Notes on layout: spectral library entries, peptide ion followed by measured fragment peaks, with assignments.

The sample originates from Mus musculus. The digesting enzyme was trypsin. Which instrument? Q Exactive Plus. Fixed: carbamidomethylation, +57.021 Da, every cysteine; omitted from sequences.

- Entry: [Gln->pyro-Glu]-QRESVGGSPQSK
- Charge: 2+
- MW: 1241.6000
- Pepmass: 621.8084
86.097   4; 97.448   5; 101.071   4 (imm Q)
110.072   19; 115.087   21; 129.102   100 (y1-H2O)
130.086   20 (y1-NH3); 136.076   4; 147.113   37 (y1)
175.119   6; 186.123   4; 198.124   6 (int(PQ-CO))
199.108   5; 216.135   12 (y2-H2O); 226.119   52 (int(PQ))
230.115   20; 234.145   75 (y2); 240.134   4
244.129   21 (int(SVG)); 266.124   5; 268.141   10 (b2)
295.140   3 (int(SPQ-H2O)); 313.151   11 (int(SPQ)); 329.193   4
339.164   5; 373.175   4; 376.135   4
383.678   4 (b8-H2O(2+)); 397.180   4 (b3); 400.231   41
424.219   7; 459.255   36 (y4); 468.211   24
482.302   4; 486.220   22; 507.749   4
557.259   12; 561.784   5; 583.283   15 (b5)
603.309   13 (y6); 604.297   5; 612.796   4 (precursor-H2O(2+))
613.302   20; 629.299   12; 640.303   5 (b6)
660.330   19 (y7); 686.321   49; 697.327   16 (b7)
756.361   19 (a8); 757.359   74; 766.342   24 (b8-H2O)
767.356   4; 784.358   91 (b8); 822.356   5
846.430   6 (y9); 857.432   7; 868.387   6
886.403   50; 898.438   4; 981.474   18 (a10)
1009.469   52 (b10); 1068.502   12 (a11); 1096.496   18 (b11)
1114.510   11
Match probability: 0.99

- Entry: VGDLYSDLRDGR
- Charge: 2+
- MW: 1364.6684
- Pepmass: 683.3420
101.071   5; 102.055   6; 110.072   30
112.087   5 (imm R-NH3); 120.081   6; 129.066   16
129.102   27 (a2); 130.086   11; 136.076   38 (imm Y)
147.113   14; 157.096   5 (b2); 157.133   6
171.076   7; 171.112   6; 175.119   12 (y1)
189.123   9; 204.134   10; 212.102   6
223.156   21; 227.175   6; 232.140   100 (y2)
240.098   18; 251.150   29; 258.108   5
272.124   27 (b3); 286.138   5 (int(GDL)); 294.181   8
308.680   18; 311.134   5; 319.161   7
332.208   7; 340.159   5; 347.168   6 (y3)
357.213   11; 385.213   8; 398.168   8
457.245   11; 465.244   5; 533.302   5
547.783   34 (y9(2+)); 590.326   12; 594.288   15
599.320   5 (y5-NH3); 616.352   13 (y5); 633.805   5 (y11(2+))
674.336   12 (precursor-H2O(2+)); 678.345   12; 736.439   7
779.361   5; 801.388   16 (y7-NH3); 810.437   5
817.455   6; 818.448   8; 819.399   10
863.426   9; 923.497   5; 933.442   12
949.496   8; 964.445   14 (y8-NH3); 1046.527   9
1062.554   7; 1097.567   5; 1134.542   48 (b10)
1209.558   5
Match probability: 0.99